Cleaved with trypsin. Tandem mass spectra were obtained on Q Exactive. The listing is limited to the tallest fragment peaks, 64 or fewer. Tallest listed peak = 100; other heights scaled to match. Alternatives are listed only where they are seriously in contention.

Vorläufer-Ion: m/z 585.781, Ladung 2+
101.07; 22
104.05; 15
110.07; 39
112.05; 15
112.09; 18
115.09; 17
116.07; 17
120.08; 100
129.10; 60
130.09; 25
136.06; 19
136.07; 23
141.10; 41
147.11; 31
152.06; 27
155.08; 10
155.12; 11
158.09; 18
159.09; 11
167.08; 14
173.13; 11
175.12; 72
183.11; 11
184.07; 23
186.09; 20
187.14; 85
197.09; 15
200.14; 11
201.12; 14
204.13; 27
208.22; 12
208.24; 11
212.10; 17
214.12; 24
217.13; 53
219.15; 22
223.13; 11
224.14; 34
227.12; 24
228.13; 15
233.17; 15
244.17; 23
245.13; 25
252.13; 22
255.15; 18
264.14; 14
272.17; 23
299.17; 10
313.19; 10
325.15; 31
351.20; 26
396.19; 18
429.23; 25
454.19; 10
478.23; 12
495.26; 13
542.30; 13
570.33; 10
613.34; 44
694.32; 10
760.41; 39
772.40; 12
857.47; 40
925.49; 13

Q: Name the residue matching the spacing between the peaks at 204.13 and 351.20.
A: The gap comes to 147.07. The residue that fits is phenylalanine (F), residue mass 147.07.

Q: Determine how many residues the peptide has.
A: Its length is 10 residues.

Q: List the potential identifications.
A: (+42.01)-AT(+79.97)QAVQVFGK - confident

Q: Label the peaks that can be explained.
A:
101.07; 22 [immonium Q]
104.05; 15 [?]
110.07; 39 [?]
112.05; 15 [?]
112.09; 18 [?]
115.09; 17 [?]
116.07; 17 [?]
120.08; 100 [immonium F]
129.10; 60 [y1-H2O]
130.09; 25 [y1-NH3]
136.06; 19 [?]
136.07; 23 [?]
141.10; 41 [?]
147.11; 31 [y1]
152.06; 27 [?]
155.08; 10 [?]
155.12; 11 [?]
158.09; 18 [?]
159.09; 11 [?]
167.08; 14 [?]
173.13; 11 [?]
175.12; 72 [?]
183.11; 11 [?]
184.07; 23 [?]
186.09; 20 [?]
187.14; 85 [?]
197.09; 15 [b2-H3PO4]
200.14; 11 [?]
201.12; 14 [?]
204.13; 27 [y2]
208.22; 12 [?]
208.24; 11 [?]
212.10; 17 [?]
214.12; 24 [?]
217.13; 53 [?]
219.15; 22 [?]
223.13; 11 [?]
224.14; 34 [?]
227.12; 24 [?]
228.13; 15 [?]
233.17; 15 [?]
244.17; 23 [?]
245.13; 25 [?]
252.13; 22 [?]
255.15; 18 [?]
264.14; 14 [?]
272.17; 23 [?]
299.17; 10 [?]
313.19; 10 [?]
325.15; 31 [b3-H3PO4]
351.20; 26 [y3]
396.19; 18 [b4-H3PO4]
429.23; 25 [?]
454.19; 10 [?]
478.23; 12 [?]
495.26; 13 [b5-H3PO4]
542.30; 13 [?]
570.33; 10 [?]
613.34; 44 [?]
694.32; 10 [?]
760.41; 39 [?]
772.40; 12 [?]
857.47; 40 [?]
925.49; 13 [?]